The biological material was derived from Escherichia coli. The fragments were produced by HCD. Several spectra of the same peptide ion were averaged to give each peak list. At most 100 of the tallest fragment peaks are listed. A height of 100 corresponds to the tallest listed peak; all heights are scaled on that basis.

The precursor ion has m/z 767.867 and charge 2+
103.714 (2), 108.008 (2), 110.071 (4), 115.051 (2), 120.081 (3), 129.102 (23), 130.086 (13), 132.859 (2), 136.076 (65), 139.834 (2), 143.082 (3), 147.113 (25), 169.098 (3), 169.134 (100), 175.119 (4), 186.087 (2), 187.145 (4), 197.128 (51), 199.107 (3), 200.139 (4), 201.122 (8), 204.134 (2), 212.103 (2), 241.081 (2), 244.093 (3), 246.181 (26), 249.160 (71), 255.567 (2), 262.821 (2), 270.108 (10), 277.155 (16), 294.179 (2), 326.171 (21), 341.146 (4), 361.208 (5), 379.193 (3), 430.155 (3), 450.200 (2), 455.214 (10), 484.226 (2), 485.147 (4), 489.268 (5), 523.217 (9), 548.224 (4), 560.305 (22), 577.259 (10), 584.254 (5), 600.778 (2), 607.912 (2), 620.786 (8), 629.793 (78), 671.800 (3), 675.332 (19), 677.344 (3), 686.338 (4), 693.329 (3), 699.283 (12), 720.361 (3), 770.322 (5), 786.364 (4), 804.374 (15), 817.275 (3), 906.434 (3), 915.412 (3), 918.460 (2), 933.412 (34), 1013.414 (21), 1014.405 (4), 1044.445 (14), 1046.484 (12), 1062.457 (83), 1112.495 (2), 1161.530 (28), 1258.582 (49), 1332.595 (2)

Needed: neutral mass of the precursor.
From (m/z − 1.00728) × 2 we get 1533.719 Da.

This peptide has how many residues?
A total of 13 residues.

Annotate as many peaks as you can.
y1 +K (147.113) | y2 +V (246.181) | y3 +D (361.208) | y4 +Q (489.268) | y5 +A (560.305) | y6 +D (675.332) | y7 +E (804.374) | y8 +E (933.412) | y9 +E (1062.457) | y10 +V (1161.530) | y11 +P (1258.582) | y11^2+ (629.793) | y12^2+ +L (686.338) | b2 +YL (277.155) | y1-H2O (129.102) | y1-NH3 (130.086) | y7-H2O (786.364) | y8-H2O (915.412) | y9-H2O (1044.445) | y9-NH3^2+ (523.217) | y11-H2O^2+ (620.786) | a2 (249.160) | int. PV-CO (169.134) | int. PV (197.128) | int. QD (244.093) | int. PVE (326.171) | int. DAQD (430.155) | int. PVEE (455.214) | int. PVEEE (584.254) | int. PVEEED (699.283) | Y immonium (136.076)

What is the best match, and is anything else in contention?
YLPVEEEDAQDVK
Assignment confidence: 0.99

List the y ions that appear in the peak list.
y1, y2, y3, y4, y5, y6, y7, y8, y9, y10, y11 and y12.

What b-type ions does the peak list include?
b2.